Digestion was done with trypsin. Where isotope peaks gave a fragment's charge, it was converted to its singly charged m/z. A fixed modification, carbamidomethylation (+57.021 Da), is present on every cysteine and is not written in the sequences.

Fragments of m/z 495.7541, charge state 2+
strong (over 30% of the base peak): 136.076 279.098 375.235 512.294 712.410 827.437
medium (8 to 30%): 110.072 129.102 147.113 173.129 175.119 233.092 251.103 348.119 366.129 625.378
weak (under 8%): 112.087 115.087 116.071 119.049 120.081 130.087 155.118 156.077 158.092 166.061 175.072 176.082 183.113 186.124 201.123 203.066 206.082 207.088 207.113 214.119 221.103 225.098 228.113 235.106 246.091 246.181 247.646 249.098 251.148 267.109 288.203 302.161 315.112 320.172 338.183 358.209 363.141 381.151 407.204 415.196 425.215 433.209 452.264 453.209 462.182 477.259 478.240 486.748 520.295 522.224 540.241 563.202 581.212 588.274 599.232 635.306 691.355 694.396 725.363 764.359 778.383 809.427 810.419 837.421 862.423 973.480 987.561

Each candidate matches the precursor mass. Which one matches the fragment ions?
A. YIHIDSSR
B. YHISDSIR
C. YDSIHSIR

C, peptide YDSIHSIR.

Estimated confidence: 99%
Assigned peaks: y1 175.12 | y2 288.20 | y3 375.24 | y4 512.29 | y5 625.38 | y6 712.41 | y7 827.44 | b2 279.10 | b3 366.13 | y1-NH3 158.09 | y3-NH3 358.21 | y4-H2O 2+ 247.65 | y6-H2O 694.40 | y7-H2O 809.43 | b3-H2O 348.12 | a2 251.10 | precursor-H2O 2+ 486.75 | int(SI-CO) 173.13 | int(DS-CO) 175.07 | int(SI-H2O) 183.11 | int(SI) 201.12 | int(DS) 203.07 | int(HS-H2O) 207.09 | int(HS) 225.10 | int(IH) 251.15 | int(SIH-H2O) 320.17 | int(SIH) 338.18 | int(SIHS) 425.22 | int(DSIH) 453.21 | imm H 110.07 | imm R-NH3 112.09 | imm Y 136.08